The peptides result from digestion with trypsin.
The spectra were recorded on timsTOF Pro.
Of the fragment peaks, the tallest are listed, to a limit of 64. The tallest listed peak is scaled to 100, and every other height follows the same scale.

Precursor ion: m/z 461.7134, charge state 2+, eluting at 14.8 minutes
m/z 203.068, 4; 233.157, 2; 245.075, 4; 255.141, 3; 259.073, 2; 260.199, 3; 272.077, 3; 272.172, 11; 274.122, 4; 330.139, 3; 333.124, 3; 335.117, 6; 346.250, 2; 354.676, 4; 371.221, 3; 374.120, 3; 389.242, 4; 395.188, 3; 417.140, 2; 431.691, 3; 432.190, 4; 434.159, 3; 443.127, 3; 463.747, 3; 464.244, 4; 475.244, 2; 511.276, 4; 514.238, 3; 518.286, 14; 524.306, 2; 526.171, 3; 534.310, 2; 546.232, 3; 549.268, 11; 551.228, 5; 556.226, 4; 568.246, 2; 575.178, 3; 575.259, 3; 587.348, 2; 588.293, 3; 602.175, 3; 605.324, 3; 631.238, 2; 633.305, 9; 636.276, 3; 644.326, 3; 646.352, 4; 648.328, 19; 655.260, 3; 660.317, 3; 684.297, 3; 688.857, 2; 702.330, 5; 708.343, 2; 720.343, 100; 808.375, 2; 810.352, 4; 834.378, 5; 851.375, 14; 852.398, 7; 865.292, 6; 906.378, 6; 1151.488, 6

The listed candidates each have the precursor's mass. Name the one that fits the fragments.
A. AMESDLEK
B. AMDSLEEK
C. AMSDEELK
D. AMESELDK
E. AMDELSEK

Which one? C, AMSDEELK.

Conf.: very strong
Marked peaks: 203.07 internal SD; 260.20 y2+; 374.12 internal DEE; 389.24 y3+; 518.29 y4+; 633.31 y5+; 702.33 y6-H2O+; 720.34 y6+; 851.38 y7+